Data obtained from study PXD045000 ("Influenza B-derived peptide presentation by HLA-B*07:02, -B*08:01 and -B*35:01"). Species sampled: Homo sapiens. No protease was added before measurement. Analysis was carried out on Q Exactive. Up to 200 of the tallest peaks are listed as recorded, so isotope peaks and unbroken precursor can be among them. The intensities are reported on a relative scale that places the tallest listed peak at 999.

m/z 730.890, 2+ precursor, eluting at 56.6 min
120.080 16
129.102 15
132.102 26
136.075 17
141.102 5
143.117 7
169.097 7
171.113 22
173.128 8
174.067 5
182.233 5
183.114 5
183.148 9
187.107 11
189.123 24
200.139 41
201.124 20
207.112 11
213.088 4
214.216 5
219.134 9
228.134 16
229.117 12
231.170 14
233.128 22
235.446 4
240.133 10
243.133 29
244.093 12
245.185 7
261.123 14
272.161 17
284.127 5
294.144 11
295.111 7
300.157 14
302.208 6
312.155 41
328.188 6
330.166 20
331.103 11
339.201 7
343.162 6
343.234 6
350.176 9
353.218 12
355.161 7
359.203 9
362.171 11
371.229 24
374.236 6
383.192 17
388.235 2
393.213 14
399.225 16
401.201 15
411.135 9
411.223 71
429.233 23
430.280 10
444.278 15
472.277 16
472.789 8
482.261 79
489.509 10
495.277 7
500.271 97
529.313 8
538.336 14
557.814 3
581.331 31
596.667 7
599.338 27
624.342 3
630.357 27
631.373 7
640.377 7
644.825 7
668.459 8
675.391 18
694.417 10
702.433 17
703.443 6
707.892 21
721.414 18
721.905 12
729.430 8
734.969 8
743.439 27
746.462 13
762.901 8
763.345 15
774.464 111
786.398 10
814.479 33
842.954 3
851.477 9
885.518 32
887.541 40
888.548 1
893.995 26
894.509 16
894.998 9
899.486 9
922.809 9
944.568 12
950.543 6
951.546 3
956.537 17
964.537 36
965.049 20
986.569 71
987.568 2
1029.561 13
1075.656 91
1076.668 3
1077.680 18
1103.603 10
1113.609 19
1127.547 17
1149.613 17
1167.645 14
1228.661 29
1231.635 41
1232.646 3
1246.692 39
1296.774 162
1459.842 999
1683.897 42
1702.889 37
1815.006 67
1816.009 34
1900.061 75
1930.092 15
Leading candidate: DVPYTAALTAVRPS [fairly high, 90%]
Mods: none
Elemental formula: C65H105N17O21
Share of listed intensity explained: 11%
Backbone bonds with an ion: 9 of 13
Source protein: V-type proton ATPase subunit S1 (ATP6AP1, Q15904)
Organism: Homo sapiens
Observed mass: 1459.765 Da
Fragment annotation:
359.20,y3+
529.31,y5+
630.36,y6+
743.44,y7+
814.48,y8+
885.52,y9+
986.57,y10+
1149.61,y11+
1246.69,y12+
312.16,b3+
399.23,y8-NH3++
1228.66,y12-H2O+
294.14,b3-H2O+
187.11,a2+
136.08,Y immonium
987.57,y10+ M+1